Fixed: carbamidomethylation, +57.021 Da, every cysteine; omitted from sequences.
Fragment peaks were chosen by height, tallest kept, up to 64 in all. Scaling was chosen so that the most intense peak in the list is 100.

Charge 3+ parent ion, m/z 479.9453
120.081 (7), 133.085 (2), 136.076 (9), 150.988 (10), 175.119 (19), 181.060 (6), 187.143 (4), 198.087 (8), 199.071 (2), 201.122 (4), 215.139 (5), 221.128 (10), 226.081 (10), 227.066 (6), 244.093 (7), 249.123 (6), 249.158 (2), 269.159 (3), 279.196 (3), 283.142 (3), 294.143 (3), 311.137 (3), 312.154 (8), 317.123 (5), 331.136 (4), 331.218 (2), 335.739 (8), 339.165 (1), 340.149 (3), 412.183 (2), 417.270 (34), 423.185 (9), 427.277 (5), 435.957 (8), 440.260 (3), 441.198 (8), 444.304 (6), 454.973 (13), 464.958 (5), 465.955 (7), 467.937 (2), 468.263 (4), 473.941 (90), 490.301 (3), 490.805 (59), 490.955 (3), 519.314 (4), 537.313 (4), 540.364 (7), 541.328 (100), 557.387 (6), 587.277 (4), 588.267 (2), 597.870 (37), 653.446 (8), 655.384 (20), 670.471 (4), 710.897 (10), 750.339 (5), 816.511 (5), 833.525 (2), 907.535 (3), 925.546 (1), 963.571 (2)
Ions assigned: 175.12 = y1, 331.22 = y2, 444.30 = y3, 557.39 = y4, 279.20 = y4++, 670.47 = y5, 335.74 = y5++, 417.27 = y6++, 490.81 = y7++, 541.33 = y8++, 597.87 = y9++, 655.38 = y10++, 244.09 = b2, 427.28 = y3-NH3, 540.36 = y4-NH3, 653.45 = y5-NH3, 816.51 = y6-NH3, 963.57 = y7-NH3, 226.08 = b2-H2O, 227.07 = b2-NH3, 339.17 = b3-H2O, 340.15 = b3-NH3, 441.20 = b4-NH3, 587.28 = b5-H2O, 588.27 = b5-NH3, 750.34 = b6-H2O, 473.94 = precursor-H2O+++, 187.14 = internal IT-CO, 215.14 = internal IT, 221.13 = internal TF-CO, 249.12 = internal TF, 283.14 = internal FY-CO, 311.14 = internal FY, 412.18 = internal TFY, 120.08 = immonium F, 136.08 = immonium Y
Possible sequences:
#1 QDITFYLIIRR [99%]
Theoretical neutral mass: 1436.8140 Da
From protein: Acetylcholine receptor subunit delta (CHRND, Q07001)
Organism: Homo sapiens
Precursor neutral mass: 1436.814 Da

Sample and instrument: The biological source of the sample is Homo sapiens. Protease for the digest: trypsin. Precursor fragmentation: HCD.